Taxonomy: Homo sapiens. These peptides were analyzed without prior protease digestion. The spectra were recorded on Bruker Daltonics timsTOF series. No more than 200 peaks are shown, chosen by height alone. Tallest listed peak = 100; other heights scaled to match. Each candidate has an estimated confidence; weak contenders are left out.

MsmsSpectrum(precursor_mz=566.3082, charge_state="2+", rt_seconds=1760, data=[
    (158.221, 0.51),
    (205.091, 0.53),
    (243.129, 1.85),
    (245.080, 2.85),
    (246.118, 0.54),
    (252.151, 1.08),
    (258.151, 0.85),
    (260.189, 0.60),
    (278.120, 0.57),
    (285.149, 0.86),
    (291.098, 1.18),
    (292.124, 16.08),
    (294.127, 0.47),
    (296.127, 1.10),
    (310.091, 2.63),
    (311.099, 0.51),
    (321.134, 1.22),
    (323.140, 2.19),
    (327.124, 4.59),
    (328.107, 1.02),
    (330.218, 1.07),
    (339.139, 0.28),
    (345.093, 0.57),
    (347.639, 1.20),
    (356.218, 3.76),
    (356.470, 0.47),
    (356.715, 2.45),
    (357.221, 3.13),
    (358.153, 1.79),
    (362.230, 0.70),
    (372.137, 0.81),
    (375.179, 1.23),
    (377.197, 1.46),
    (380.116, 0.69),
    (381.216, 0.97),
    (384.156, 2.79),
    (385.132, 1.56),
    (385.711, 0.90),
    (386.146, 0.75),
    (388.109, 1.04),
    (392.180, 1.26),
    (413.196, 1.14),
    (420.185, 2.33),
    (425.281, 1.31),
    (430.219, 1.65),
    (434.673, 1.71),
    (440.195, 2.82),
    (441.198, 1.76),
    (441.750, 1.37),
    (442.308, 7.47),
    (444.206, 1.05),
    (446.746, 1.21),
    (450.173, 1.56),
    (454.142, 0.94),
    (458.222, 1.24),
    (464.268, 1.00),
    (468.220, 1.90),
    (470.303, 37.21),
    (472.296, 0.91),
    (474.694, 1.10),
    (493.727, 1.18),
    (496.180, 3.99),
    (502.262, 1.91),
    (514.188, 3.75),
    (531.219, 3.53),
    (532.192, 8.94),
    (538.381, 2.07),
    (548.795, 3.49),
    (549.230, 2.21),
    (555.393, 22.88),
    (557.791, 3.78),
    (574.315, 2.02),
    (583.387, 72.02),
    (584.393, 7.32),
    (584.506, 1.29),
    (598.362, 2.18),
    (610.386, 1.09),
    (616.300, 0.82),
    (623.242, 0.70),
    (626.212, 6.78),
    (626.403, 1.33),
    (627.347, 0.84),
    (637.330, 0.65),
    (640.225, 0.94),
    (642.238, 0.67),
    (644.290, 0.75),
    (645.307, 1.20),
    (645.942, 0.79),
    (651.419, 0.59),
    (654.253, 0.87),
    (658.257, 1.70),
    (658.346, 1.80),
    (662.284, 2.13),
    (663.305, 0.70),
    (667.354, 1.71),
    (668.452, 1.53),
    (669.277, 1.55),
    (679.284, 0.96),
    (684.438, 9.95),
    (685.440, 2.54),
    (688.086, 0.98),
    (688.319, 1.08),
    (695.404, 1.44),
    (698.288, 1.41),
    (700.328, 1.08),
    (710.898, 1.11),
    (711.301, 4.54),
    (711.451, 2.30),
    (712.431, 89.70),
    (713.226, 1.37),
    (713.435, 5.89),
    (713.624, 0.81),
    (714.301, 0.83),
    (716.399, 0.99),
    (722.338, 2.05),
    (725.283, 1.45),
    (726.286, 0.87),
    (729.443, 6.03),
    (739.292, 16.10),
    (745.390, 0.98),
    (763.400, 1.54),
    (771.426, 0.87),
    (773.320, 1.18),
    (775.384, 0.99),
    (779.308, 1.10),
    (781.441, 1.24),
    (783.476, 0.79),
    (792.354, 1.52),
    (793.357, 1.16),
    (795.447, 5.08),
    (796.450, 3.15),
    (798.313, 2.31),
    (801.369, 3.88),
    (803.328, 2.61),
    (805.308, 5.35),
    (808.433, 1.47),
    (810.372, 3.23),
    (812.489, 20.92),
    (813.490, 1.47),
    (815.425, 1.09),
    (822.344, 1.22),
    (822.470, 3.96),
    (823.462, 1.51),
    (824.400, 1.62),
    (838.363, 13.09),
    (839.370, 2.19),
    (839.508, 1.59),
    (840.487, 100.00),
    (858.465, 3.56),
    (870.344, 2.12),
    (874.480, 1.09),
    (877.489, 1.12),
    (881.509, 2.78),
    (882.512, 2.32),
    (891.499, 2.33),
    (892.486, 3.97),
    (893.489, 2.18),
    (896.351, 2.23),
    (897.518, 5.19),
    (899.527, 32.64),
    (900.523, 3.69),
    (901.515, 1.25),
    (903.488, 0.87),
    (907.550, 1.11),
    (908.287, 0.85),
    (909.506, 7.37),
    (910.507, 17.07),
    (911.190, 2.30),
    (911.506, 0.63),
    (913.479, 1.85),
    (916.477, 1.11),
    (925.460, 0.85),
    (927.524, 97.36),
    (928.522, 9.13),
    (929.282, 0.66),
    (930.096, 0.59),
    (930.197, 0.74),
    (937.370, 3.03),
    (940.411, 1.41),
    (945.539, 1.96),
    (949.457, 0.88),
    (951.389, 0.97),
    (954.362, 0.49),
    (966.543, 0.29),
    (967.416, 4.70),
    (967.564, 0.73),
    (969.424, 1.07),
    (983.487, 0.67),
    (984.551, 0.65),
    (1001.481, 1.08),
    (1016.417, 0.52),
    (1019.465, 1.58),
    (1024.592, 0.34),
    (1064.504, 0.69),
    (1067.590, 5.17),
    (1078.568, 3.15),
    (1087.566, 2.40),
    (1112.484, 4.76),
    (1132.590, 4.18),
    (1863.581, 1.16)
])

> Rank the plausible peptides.
RTVIIEQSW
Match probability: 0.99

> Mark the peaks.
y1 at 205.091; y2 at 292.124; y3 at 420.185; y4 at 549.230; y6 at 775.384; y7 at 874.480; b2 at 258.151; b4 at 470.303; b5 at 583.387; b6 at 712.431; b6^2+ at 356.715; b7 at 840.487; b8 at 927.524; b8^2+ at 464.268; y4-H2O at 531.219; y4-NH3 at 532.192; y5-H2O at 644.290; b6-NH3 at 695.404; b7-H2O at 822.470; b7-NH3 at 823.462; b8-H2O at 909.506; b8-NH3 at 910.507; a4 at 442.308; a5 at 555.393; a6 at 684.438; a7 at 812.489; a8 at 899.527; p-NH3^2+ at 557.791; internal IE at 243.129; internal IIE at 356.218; internal IEQS at 458.222; b5 M+1 at 584.393; a6 M+1 at 685.440; b6 M+1 at 713.435; a7 M+1 at 813.490; a8 M+1 at 900.523; a8 M+2 at 901.515; b8-NH3 M+1 at 911.506; b8 M+1 at 928.522